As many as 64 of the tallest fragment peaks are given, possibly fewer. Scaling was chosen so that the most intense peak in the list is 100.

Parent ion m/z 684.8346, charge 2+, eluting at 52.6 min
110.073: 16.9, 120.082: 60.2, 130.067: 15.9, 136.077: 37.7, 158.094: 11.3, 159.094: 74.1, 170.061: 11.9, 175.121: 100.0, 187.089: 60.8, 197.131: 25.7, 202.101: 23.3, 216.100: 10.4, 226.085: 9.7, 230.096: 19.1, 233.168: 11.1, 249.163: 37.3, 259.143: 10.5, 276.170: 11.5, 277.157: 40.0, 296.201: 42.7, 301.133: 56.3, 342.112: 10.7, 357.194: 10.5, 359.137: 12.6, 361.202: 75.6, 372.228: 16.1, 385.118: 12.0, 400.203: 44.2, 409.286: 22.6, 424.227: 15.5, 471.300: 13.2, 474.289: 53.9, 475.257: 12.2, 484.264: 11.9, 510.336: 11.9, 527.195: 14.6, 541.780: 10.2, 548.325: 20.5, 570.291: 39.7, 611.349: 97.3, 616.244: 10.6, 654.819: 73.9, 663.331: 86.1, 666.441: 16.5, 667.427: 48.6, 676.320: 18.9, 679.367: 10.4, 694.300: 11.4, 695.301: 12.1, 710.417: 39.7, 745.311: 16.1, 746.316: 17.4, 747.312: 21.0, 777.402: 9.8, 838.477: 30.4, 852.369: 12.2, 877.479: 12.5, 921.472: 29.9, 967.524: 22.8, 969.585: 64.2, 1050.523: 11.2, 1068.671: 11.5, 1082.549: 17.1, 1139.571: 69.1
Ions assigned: 175.12 is y1 +R; 361.20 is y2 +W; 474.29 is y3 +I; 611.35 is y4 +H; 710.42 is y5 +V; 838.48 is y6 +Q; 967.52 is y7 +E; 484.26 is y7²⁺; 1082.55 is y8 +D; 541.78 is y8²⁺; 1139.57 is y9 +G; 570.29 is y9²⁺; 230.10 is b1 +[Carbamyl]-W; 158.09 is y1-NH3; 475.26 is y7-H2O²⁺; 202.10 is a1; 676.32 is parent-NH3²⁺; 110.07 is imm H; 159.09 is imm W
First choice: [Carbamyl]-WGDEQVHIWR
Certainty: 85%
Lower-ranked matches: another sequence or form, 15%
Modifications: carbamylation on the N-terminus; Calculated mass: 1367.6371 Da; Precursor error: +12.8 ppm; Explained intensity: 40%; Cleavages seen: 9 of 9; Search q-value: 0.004; Order not shown by the fragments: none

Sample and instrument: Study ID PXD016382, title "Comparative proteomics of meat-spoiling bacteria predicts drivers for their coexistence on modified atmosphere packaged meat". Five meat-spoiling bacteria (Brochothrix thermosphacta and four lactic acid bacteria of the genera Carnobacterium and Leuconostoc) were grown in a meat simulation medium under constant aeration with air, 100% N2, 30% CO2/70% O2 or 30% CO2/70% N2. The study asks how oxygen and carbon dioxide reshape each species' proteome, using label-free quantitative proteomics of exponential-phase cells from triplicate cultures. Sample conditions: material: bacterial cells; medium: meat simulation medium; time: exponential growth phase. Digestion enzyme: trypsin. How were the spectra acquired? On Q Exactive HF-X, using HCD.